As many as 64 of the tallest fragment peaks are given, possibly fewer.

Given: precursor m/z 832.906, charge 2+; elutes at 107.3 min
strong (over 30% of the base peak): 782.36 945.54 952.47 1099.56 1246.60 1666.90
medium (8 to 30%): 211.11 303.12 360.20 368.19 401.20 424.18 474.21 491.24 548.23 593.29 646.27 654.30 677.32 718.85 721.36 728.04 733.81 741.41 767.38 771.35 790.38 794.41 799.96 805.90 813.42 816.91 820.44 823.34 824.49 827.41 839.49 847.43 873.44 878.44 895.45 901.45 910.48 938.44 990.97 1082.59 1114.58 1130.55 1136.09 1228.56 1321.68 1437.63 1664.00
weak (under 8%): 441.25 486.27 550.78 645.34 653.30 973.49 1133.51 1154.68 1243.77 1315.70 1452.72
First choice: EVW[Trp->Kynurenin]FFGLQYQDTK (0.90)
Mods: oxidation to kynurenine on W3
Elemental formula: C79H109N17O23
Theoretical neutral mass: 1663.7882 Da
Protein: Moesin (MSN, P26038)
Residues: 41-53
Protein's organism: Homo sapiens
Observed mass: 1663.797 Da
Order not fixed by the main ion series: E1-V2, Q10-K13
What each peak is: 491.24 is y4, 654.30 is y5, 782.36 is y6, 895.45 is y7, 952.47 is y8, 1099.56 is y9, 1246.60 is y10, 718.85 is y11^2, 474.21 is y4-NH3, 878.44 is y7-NH3, 211.11 is b2-H2O

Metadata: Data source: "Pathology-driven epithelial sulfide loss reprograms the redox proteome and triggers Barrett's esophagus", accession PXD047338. The sample was sourced from Homo sapiens. Conditions of this sample: material: esophageal biopsy. The sample was digested using trypsin. Mass spectrometer used: timsTOF Pro 2.